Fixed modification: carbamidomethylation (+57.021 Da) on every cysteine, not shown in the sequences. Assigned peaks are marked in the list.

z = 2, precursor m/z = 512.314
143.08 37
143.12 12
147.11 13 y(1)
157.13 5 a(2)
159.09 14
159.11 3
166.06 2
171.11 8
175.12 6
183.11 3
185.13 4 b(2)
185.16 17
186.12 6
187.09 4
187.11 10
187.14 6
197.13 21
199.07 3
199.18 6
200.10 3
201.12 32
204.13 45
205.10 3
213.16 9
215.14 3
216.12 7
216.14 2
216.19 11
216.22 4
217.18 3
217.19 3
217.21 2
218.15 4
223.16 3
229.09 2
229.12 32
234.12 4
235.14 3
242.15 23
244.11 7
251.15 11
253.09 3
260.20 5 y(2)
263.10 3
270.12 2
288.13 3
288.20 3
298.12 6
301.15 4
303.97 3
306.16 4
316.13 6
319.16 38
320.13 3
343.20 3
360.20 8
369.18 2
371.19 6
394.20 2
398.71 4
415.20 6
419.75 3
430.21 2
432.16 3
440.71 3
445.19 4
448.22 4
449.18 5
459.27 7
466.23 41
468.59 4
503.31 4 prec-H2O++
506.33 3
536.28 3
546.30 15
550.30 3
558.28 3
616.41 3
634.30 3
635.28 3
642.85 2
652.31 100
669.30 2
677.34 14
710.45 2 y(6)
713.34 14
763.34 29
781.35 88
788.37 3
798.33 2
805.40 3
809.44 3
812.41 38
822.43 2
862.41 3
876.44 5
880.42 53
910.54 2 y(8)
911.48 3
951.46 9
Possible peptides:
1. LAELSLHLK (confidence 0.90)
Mods: none
Elemental formula: C47H82N12O13
Monoisotopic mass: 1022.6124 Da
Backbone bonds with an ion: 5 of 8
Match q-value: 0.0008
Species: Bos taurus
Neutral mass: 1022.613 Da
Order not fixed by the main ion series: L4-H7

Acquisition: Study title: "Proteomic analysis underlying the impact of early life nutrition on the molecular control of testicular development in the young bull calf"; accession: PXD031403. Sampled organism(s): Bos taurus. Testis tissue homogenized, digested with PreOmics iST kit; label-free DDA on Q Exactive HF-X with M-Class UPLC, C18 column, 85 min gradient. The sample: material: testes parenchyma. The digesting enzyme was trypsin. The technique used to fragment the peptides was HCD.